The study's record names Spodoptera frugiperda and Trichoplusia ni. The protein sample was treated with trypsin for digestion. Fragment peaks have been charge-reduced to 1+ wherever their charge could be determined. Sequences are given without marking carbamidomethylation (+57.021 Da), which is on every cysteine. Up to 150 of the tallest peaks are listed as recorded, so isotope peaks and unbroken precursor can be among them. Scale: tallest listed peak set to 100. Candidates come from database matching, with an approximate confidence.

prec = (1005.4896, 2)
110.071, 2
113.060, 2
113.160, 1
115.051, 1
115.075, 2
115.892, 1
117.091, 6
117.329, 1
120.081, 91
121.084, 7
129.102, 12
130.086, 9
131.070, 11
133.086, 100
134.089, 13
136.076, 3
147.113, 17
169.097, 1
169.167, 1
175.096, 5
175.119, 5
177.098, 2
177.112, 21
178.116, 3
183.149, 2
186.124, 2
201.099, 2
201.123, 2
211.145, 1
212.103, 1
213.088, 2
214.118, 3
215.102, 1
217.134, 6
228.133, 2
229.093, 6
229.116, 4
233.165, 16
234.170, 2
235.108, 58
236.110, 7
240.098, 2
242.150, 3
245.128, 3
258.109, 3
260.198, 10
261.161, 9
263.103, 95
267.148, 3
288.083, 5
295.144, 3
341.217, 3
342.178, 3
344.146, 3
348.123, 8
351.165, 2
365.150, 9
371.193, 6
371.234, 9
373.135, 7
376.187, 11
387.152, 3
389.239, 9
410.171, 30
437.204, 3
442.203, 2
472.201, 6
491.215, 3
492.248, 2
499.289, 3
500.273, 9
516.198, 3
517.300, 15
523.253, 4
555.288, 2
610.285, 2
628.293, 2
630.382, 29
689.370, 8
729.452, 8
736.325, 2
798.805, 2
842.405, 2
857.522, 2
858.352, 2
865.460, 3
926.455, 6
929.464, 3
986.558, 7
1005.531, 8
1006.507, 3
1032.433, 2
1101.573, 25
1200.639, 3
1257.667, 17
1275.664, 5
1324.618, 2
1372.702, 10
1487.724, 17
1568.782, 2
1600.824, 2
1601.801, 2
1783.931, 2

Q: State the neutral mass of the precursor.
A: 2008.965 Da. Working: subtract the proton mass 1.00728 from the m/z, then multiply by 2.

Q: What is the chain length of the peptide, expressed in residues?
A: It has 17 residues.

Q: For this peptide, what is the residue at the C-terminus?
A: Lysine [K].

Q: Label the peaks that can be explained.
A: 120.081 is imm(F) | 121.084 is imm(F) iso1 | 129.102 is y1-H2O | 130.086 is y1-NH3 | 147.113 is y1 | 201.123 is internal LD-CO | 215.102 is internal VD | 228.133 is internal QV | 229.116 is internal LD | 233.165 is internal FL-CO | 234.170 is internal FL-CO iso1 | 235.108 is a2 | 236.110 is a2 iso1 | 240.098 is internal EQ-H2O | 242.150 is internal LQ | 258.109 is internal EQ | 260.198 is y2 | 261.161 is internal FL | 263.103 is b2 | 267.148 is internal FF-CO | 288.083 is internal DDG | 295.144 is internal FF | 341.217 is internal QVL | 344.146 is internal LDD | 371.193 is internal LQE | 371.234 is y3-H2O | 373.135 is internal DEQ | 376.187 is internal FLD | 387.152 is internal DDGV | 389.239 is y3 | 410.171 is b3 | 472.201 is internal VDEQ | 491.215 is internal FLDD | 499.289 is y4-H2O | 500.273 is y4-NH3 | 517.300 is y4 | 523.253 is b4 | 630.382 is y5 | 729.452 is y6 | 857.522 is y7 | 986.558 is y8 | 1101.573 is y9 | 1200.639 is y10 | 1257.667 is y11 | 1372.702 is y12 | 1487.724 is y13 | 1600.824 is y14

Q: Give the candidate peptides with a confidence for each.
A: DFFLDDGVDEQVLQELK (prob. 99%)

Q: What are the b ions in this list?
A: b2, b3 and b4.

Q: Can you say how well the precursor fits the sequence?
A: The calculated m/z comes out at 1005.4888, for an error of +0.8 ppm.

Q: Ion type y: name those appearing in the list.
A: y1, y2, y3, y4, y5, y6, y7, y8, y9, y10, y11, y12, y13 and y14.